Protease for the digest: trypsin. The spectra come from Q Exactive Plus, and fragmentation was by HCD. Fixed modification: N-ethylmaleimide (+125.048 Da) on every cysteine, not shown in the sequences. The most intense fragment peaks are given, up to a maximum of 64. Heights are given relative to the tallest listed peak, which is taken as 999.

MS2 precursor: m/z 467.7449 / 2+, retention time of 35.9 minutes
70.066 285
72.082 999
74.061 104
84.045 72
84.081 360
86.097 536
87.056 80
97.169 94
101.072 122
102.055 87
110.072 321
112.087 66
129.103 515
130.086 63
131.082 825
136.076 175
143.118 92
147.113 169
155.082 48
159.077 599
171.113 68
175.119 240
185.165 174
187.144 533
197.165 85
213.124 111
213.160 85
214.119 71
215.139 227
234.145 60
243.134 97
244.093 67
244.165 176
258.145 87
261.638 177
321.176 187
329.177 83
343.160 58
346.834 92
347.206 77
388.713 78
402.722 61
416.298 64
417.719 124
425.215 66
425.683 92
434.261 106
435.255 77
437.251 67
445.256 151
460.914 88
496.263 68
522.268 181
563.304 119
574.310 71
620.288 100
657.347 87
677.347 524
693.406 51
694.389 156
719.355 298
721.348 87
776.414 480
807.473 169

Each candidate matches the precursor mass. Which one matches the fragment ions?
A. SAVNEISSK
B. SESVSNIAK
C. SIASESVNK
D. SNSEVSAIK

A
For the b and y ions, the match counts are 10 for A, 1 for B, 1 for C and 1 for D.

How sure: 0.99
Peak labels: imm(V) 72.082, a2 131.082, b2 159.077, imm(L/I) 86.097, y6 677.347, y1-H2O 129.103, y7 776.414, imm(K-NH3) 84.081, int(EI-CO) 215.139, y3 321.176, y1 147.113, y5 563.304, y4 434.261, int(EI) 243.134, int(AV-CO) 143.118, b3 258.145, imm(E) 102.055, imm(N) 87.056, y7++ 388.713, imm(E-H2O) 84.045, int(VN) 214.119, int(AV) 171.113, int(NE) 244.093, y1-NH3 130.086, y2 234.145, int(VNE) 343.160